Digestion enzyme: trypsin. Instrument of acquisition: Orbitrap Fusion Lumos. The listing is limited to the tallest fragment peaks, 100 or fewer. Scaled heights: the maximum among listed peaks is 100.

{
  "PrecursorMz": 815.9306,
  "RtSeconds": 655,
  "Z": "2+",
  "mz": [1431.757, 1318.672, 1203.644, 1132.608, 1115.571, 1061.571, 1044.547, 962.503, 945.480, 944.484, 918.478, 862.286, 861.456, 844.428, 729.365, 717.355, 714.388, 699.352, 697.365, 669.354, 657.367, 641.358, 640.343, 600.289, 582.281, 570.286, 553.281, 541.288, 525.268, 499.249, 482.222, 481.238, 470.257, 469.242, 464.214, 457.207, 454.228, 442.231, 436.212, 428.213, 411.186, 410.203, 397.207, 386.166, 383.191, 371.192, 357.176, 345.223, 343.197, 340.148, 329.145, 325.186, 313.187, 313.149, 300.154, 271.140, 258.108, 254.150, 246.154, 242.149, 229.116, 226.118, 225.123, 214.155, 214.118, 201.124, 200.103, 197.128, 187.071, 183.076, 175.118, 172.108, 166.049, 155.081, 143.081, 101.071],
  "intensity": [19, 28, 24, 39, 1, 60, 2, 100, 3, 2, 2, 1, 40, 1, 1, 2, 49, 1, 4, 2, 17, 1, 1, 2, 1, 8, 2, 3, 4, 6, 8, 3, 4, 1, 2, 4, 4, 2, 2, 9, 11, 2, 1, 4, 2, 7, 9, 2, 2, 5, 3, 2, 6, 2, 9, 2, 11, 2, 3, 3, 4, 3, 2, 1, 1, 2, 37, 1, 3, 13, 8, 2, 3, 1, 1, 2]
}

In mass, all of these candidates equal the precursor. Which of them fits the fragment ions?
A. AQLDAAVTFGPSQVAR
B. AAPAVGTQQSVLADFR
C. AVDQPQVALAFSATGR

Result: A, AQLDAAVTFGPSQVAR.

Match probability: 99%
Marked peaks: 175.12 = y1, 246.15 = y2, 345.22 = y3, 657.37 = y6, 714.39 = y7, 861.46 = y8, 962.50 = y9, 1061.57 = y10, 1132.61 = y11, 1203.64 = y12, 1318.67 = y13, 1431.76 = y14, 200.10 = b2, 313.19 = b3, 428.21 = b4, 499.25 = b5, 570.29 = b6, 669.35 = b7, 640.34 = y6-17, 697.37 = y7-17, 844.43 = y8-17, 944.48 = y9-18, 945.48 = y9-17, 1044.55 = y10-17, 1115.57 = y11-17, 183.08 = b2-17, 410.20 = b4-18, 411.19 = b4-17, 481.24 = b5-18, 482.22 = b5-17, 172.11 = a2, 641.36 = a7, 143.08 = AA internal, 155.08 = GP internal, 187.07 = DA internal, 201.12 = VT internal, 214.16 = QL-28 internal, 229.12 = LD internal, 242.15 = QL internal, 258.11 = DAA internal, 300.15 = LDA internal, 313.15 = PSQ internal, 343.20 = AAVT internal, 357.18 = QLD internal, 371.19 = LDAA internal, 101.07 = Imm-Q